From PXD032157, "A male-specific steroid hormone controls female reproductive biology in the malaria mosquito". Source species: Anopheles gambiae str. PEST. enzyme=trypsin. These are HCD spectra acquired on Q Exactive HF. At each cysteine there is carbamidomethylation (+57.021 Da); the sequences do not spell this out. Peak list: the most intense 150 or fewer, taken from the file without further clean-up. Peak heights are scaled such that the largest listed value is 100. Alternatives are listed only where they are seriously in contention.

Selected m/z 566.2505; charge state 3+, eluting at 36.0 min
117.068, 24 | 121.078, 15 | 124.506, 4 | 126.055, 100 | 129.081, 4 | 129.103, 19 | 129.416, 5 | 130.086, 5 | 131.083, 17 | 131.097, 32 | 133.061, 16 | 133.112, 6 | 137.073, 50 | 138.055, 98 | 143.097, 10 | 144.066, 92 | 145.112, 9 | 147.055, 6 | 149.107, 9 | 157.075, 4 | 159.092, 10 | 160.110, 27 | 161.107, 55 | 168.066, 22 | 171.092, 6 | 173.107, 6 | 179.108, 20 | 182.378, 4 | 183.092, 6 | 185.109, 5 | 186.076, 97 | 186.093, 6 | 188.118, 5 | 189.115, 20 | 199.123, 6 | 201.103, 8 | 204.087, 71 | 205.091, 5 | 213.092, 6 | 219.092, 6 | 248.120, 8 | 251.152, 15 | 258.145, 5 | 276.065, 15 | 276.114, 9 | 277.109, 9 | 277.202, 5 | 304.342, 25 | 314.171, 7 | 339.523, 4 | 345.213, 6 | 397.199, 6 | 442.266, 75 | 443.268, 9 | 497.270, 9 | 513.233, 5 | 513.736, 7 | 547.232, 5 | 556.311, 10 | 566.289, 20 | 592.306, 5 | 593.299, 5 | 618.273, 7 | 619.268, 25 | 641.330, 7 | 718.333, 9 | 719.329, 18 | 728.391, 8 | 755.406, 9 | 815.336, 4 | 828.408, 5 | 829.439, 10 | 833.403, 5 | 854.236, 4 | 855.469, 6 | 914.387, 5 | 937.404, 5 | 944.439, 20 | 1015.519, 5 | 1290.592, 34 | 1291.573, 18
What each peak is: y(1)-18 = 129.103 | y(1)-17 = 130.086 | ox HexNAc fragment = 138.055 | ox HexNAc fragment = 144.066 | imm. W = 159.092 | ox HexNAc-2H2O = 168.066 | y(3)^2 = 173.107 | ox HexNAc-H2O = 186.076 | ox HexNAc = 204.087 | ox HexNAc isotope = 205.091 | b(2) = 276.065 | y(6)^2 = 314.171 | y(3) = 345.213 | y(4) = 442.266 | y(4) isotope = 443.268 | y(5) = 556.311 | y(7) = 728.391 | y(8) = 829.439 | y(9) = 1015.519 | Y0 = 1290.592
Potential peptides:
1) DCWTTANPPTK with O-linked sugar of composition HexNAc2 (+406.159 Da) (unlocalised), 0.90